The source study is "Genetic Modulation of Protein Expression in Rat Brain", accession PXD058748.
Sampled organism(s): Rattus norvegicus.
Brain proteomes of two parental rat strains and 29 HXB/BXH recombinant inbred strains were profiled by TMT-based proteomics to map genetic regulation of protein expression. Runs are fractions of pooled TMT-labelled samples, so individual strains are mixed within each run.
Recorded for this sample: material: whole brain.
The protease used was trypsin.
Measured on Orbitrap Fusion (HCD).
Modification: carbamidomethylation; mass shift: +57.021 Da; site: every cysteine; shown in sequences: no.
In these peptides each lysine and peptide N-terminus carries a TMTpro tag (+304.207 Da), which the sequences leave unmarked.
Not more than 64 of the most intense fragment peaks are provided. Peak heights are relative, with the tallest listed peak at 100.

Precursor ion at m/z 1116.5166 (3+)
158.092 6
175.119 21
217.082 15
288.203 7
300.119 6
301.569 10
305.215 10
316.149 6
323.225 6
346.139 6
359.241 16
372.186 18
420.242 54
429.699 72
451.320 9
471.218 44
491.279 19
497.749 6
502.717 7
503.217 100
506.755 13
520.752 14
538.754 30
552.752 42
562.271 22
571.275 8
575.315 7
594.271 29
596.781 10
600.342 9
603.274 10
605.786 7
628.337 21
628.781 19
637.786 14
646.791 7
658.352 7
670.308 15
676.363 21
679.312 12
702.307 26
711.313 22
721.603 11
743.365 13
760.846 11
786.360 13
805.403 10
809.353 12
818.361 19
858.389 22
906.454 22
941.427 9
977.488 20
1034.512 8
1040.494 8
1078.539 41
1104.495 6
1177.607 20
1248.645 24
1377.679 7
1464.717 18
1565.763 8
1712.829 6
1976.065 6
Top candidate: DAHDDM[Oxidation]VTSEVDFTSEAVTATETSEALR
Certainty: 0.99
Mods: oxidation on M6
Error: -1.2 ppm
Intensity explained: 75%
Cleavages seen: 26 of 27
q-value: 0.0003
Protein: A-kinase anchor protein 12 (Akap12, Q5QD51)
Taxon: Rattus norvegicus
Measured neutral mass: 3346.528 Da
Peak labels:
- y1-NH3, 158.092
- y1, 175.119
- int(SE), 217.082
- y2, 288.203
- tag ion, 305.215
- int(SEV), 316.149
- y3, 359.241
- b4++, 372.186
- b1, 420.242
- b5++, 429.699
- b2, 491.279
- b6++, 503.217
- b7++, 552.752
- y5, 575.315
- b8-H2O++, 594.271
- a3, 600.342
- b8++, 603.274
- b3, 628.337
- b9-H2O++, 637.786
- b9++, 646.791
- y6-H2O, 658.352
- y6, 676.363
- b10-H2O++, 702.307
- b10++, 711.313
- b4, 743.365
- b11++, 760.846
- y7, 805.403
- b12-H2O++, 809.353
- b12++, 818.361
- b5, 858.389
- y8, 906.454
- b6-CH4SO, 941.427
- y9, 977.488
- b7-CH4SO, 1040.494
- y10, 1078.539
- b7, 1104.495
- y11, 1177.607
- y12, 1248.645
- y13, 1377.679
- y14, 1464.717
- y15, 1565.763
- y16, 1712.829